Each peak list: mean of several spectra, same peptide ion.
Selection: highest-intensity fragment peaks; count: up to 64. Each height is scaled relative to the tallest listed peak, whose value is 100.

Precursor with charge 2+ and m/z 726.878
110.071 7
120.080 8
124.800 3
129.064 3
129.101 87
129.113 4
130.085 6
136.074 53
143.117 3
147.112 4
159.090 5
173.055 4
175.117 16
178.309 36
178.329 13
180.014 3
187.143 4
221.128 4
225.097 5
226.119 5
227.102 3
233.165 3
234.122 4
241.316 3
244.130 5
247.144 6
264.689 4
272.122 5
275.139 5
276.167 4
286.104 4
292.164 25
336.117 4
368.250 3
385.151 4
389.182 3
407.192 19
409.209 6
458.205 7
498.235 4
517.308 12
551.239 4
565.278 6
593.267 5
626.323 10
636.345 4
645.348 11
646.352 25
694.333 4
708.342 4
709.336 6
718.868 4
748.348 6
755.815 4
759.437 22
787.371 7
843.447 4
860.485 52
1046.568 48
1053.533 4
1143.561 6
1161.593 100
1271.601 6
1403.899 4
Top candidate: YKDWTIEQITR
Conf.: confident
Formula: C66H101N17O20 | Protein: Tryptophanase (tnaA, P0A853) | Organism: Escherichia coli | Order not shown by the fragments: Q8-I9
Peak annotations:
129.11: Imm-R
136.07: Imm-Y
159.09: Imm-W
175.12: y1
244.13: internal KD
275.14: b2-NH3
276.17: y2
292.16: b2
389.18: b3-H2O
407.19: b3
517.31: y4
565.28: a4
593.27: b4
636.35: y10-H2O^2
645.35: y10^2
646.35: y5
759.44: y6
860.49: y7
1046.57: y8
1161.59: y9

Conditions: Sample from Escherichia coli. Dissociation method: HCD.